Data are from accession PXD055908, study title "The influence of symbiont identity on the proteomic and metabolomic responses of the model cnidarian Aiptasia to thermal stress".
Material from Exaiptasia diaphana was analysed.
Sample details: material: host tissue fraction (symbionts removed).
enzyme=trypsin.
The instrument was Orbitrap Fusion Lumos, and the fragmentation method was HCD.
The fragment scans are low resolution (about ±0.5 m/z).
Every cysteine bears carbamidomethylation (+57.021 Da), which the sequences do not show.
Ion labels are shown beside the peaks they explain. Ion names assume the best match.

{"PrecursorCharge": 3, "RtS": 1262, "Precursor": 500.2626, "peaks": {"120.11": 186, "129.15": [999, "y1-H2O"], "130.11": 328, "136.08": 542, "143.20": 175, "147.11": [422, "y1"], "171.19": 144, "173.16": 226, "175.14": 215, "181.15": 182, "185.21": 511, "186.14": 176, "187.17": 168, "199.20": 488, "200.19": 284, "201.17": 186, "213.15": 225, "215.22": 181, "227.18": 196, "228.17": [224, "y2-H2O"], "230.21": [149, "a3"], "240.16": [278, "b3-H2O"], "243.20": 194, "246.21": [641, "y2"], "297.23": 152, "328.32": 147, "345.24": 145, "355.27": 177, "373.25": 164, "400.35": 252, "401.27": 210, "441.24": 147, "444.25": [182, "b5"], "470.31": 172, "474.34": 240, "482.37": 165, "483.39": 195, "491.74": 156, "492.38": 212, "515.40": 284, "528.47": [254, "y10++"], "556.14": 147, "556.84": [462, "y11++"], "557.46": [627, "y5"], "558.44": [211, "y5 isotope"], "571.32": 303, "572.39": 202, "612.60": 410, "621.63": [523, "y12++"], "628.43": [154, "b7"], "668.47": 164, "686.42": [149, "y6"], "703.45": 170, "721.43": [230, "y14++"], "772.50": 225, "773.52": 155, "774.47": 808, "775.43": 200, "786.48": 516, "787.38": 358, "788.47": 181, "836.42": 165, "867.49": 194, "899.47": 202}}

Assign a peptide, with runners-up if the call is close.
GSLEGPSGKEPVDVK
Certainty: high

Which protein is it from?
Calponin-homology (CH) domain-containing protein (A0A913WYH0), residues 1870 to 1884.

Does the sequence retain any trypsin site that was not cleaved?
1 missed: after K9.

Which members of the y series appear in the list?
y1, y2, y5, y6, y10, y11, y12 and y14.

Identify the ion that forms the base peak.
Peak m/z 129.15 -> y1-H2O: the last residue (K), charge 1+ after loss of water.